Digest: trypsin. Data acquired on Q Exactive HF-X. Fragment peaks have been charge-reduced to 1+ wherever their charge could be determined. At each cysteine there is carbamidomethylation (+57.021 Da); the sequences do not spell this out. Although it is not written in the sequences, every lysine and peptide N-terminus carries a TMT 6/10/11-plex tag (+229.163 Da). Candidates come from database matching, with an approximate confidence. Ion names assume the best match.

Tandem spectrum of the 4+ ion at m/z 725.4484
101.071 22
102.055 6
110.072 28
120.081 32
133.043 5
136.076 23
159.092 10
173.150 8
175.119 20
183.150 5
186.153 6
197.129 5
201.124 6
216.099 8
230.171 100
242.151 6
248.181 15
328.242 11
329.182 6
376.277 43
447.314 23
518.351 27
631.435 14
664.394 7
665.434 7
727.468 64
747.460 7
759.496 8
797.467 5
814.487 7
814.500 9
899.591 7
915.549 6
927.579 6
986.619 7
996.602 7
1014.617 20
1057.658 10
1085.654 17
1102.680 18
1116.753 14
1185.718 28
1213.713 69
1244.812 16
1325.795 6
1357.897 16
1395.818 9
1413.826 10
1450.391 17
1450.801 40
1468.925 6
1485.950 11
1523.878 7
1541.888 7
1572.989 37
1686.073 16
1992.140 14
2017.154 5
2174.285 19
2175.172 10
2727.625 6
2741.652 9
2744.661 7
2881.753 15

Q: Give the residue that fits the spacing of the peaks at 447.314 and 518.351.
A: The peaks are 71.037 apart, matching alanine (A) with residue mass 71.037.

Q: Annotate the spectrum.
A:
  101.071 Q immonium
  201.124 internal SL
  216.099 internal SQ
  230.171 whole tag
  242.151 internal QL
  329.182 internal QLS
  376.277 y1
  447.314 y2
  518.351 y3
  631.435 y4
  727.468 b4
  759.496 y5
  797.467 b5-NH3
  814.500 b5
  899.591 a6
  927.579 b6
  986.619 a7
  996.602 b7-H2O
  1014.617 b7
  1057.658 a8
  1085.654 b8
  1116.753 y6
  1185.718 a9
  1213.713 b9
  1244.812 y7
  1357.897 y8
  1395.818 b11-H2O
  1413.826 b11
  1468.925 y9-NH3
  1485.950 y9
  1523.878 b12-H2O
  1541.888 b12
  1572.989 y10
  1686.073 y11

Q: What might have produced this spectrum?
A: IRIDSLSAQLSQLQKQLAAK - 99%

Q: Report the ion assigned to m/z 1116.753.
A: That's y6 at m/z 1116.753, in other words the last 6 residues (KQLAAK), charge 1+.

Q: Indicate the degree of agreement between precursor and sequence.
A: Against the calculated m/z of 725.4481, the error is +0.4 ppm.